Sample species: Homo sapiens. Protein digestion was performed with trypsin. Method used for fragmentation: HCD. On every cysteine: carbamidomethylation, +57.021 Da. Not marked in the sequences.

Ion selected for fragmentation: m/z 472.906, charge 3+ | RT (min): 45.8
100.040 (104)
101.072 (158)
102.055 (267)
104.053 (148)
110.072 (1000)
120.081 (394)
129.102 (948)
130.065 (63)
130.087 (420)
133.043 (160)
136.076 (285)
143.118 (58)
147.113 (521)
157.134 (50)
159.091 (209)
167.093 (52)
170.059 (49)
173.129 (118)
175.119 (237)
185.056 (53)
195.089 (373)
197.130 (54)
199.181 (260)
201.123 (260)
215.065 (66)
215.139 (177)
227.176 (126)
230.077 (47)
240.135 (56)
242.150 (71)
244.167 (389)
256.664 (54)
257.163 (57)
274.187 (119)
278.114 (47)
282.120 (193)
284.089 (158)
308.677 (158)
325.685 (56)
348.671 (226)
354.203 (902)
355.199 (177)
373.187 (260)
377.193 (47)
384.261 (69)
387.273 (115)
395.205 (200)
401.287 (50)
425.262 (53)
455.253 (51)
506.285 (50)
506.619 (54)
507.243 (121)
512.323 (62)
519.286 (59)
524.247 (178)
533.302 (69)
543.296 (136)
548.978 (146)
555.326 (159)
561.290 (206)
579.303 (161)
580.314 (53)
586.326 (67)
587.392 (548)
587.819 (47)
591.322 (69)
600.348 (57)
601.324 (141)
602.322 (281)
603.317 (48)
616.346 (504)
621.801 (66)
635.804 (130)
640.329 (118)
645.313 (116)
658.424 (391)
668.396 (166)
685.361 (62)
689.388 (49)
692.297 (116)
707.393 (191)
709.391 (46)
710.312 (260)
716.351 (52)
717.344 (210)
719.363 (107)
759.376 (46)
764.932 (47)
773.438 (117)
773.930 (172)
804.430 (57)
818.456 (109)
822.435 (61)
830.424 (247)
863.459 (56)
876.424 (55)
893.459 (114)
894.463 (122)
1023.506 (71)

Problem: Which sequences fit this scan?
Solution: HGSIEADFRAWK
P(correct): 0.99

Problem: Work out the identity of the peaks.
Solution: {"110.072": "imm H", "129.102": "y1-H2O", "354.203": "y5²⁺", "147.113": "y1", "130.087": "y1-NH3", "120.081": "imm F", "195.089": "b2", "102.055": "imm E", "710.312": "b7", "159.091": "imm W", "561.290": "internal FRAW", "395.205": "b4", "282.120": "b3", "707.393": "y5", "524.247": "b5", "543.296": "y4-NH3", "635.804": "b11²⁺", "894.463": "y7+i", "507.243": "b9²⁺", "640.329": "y11²⁺", "692.297": "b7-H2O", "893.459": "y7", "822.435": "y6", "876.424": "y7-NH3", "167.093": "a2", "377.193": "b4-H2O"}

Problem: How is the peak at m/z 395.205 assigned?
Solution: The peak at m/z 395.205 comes from b4, that is, the first 4 residues (HGSI), charge 1+.

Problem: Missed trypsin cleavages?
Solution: Cleavage was missed after R9, for a total of 1.

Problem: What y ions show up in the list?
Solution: y1, y5, y6, y7 and y11.

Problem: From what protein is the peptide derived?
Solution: S-adenosyl-L-methionine-dependent tRNA 4-demethylwyosine synthase TYW1 (TYW1, Q9NV66), residues 222 to 233.